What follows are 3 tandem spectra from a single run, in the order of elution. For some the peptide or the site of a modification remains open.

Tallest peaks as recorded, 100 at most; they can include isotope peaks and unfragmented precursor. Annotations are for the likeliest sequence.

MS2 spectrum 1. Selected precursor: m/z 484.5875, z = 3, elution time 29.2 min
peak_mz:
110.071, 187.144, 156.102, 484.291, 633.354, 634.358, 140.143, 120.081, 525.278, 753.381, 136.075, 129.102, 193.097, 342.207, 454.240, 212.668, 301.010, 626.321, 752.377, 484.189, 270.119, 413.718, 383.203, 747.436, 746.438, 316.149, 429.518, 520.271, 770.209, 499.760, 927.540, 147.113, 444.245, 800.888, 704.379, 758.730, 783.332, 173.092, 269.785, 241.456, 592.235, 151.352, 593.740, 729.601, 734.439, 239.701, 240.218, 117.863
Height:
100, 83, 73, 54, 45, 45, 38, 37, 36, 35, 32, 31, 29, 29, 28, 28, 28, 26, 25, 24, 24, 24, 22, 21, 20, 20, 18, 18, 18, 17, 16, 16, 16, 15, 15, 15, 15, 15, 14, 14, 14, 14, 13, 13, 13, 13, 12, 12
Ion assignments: y2 +HN 270.119, y3 +L 383.203, y4 +A 454.240, y5 +A 525.278, y6 +T 626.321, b2 +K[Lactyl]D 316.149, b3 +K 444.245, b7^2+ 413.718, b9^2+ +TA 499.760, immonium H 110.071
Suggested sequence: K[Lactyl]DKPGLDTAALHN (confidence 70%); else KDK[Lactyl]PGLDTAALHN (confidence 15%)

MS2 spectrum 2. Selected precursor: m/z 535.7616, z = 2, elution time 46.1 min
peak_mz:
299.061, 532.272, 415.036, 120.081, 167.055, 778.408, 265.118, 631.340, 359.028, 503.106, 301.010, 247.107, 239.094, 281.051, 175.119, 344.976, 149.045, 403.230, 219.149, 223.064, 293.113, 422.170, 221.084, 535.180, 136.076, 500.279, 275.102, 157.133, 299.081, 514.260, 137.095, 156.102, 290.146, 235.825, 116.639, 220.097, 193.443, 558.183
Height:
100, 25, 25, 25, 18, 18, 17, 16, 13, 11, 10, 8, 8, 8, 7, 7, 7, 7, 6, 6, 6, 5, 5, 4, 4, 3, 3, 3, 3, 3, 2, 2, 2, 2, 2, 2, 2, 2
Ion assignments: y1 +R 175.119, y2 +D 290.146, y3 +L 403.230, y4 +E 532.272, y5 +V 631.340, y6 +F 778.408, b2 +EY 293.113, y4-H2O 514.260, b2-H2O 275.102, b3-H2O 422.170, a2 265.118, immonium F 120.081, immonium Y 136.076
Suggested sequence: EYFVELDR (confidence 99%)

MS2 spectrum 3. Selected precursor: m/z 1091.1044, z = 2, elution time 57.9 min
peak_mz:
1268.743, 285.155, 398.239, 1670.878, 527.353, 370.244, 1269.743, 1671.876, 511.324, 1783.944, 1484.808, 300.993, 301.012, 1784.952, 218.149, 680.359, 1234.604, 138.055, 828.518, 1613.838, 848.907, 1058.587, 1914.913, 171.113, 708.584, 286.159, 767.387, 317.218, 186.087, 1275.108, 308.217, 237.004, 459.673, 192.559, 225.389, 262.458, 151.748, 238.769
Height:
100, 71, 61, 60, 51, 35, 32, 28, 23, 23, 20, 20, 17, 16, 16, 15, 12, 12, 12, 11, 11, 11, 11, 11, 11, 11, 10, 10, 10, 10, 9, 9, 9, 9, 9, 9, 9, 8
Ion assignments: y2 +AK 218.149, y3 +V 317.218, y5 +PI 527.353, y7 +TK[Lactyl] 828.518, y11 1268.743, y13 +SE 1484.808, y15 +GE 1670.878, b2 +AV 171.113, b3 +N 285.155, b4 +I 398.239, b5 +I 511.324, b7-NH3 680.359, b8-NH3 767.387, a4 370.244, b3 M+1 286.159, y11 M+1 1269.743, y15 M+1 1671.876
Suggested sequence: AVNIIGESEPLETTK[Lactyl]PIVAK (confidence 90%)

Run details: Sample from Frankliniella sp. BIOUG14947-G11. Whole thrips ground in liquid nitrogen, urea lysis, TCA precipitation, trypsin digestion, anti-L-lactyllysine antibody immunoaffinity enrichment; nanoLC reversed-phase C18, 60 min gradient, Orbitrap data-dependent MS/MS (HCD). Conditions of this sample: material: whole insect; extract: anti-lactyllysine immunoaffinity enrichment. Protease used: trypsin. The fragmentation method was HCD, and the measurements were made on Q Exactive HF.